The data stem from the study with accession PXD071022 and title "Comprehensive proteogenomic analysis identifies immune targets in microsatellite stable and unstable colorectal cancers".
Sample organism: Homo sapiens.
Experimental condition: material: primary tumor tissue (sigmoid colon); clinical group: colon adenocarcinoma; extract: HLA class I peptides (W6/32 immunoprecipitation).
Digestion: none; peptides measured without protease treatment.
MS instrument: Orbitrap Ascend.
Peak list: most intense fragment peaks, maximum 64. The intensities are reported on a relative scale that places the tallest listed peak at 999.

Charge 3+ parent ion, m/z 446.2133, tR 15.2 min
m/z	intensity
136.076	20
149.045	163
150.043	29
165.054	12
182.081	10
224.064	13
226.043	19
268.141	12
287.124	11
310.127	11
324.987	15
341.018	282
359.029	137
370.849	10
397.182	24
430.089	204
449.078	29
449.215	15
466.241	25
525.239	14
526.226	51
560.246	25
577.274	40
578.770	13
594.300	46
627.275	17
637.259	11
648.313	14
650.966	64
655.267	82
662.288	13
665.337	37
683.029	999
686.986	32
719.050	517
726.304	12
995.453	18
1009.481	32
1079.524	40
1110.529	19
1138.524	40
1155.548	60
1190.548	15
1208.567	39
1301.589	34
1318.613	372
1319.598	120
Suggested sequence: QEREEAQRQY
How sure: 99%
PTMs: none
Formula: C54H85N19O21
Theoretical neutral mass: 1335.6167 Da
Error: +1.0 ppm
Matched intensity: 16%
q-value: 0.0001
Protein: Thyroid transcription factor 1-associated protein 26 (CCDC59, Q9P031)
Taxon: Homo sapiens
Measured neutral mass: 1335.618 Da
Assignments: 136.076 = imm Y, 182.081 = y1, 397.182 = b3-17, 449.215 = y3-17, 466.241 = y3, 525.239 = b4-18, 526.226 = b4-17, 577.274 = y4-17, 594.300 = y4, 648.313 = y5-17, 655.267 = b5-17, 665.337 = y5, 726.304 = b6-17, 1009.481 = b8-18, 1079.524 = y8, 1138.524 = b9-17, 1155.548 = b9, 1190.548 = y9-18, 1208.567 = y9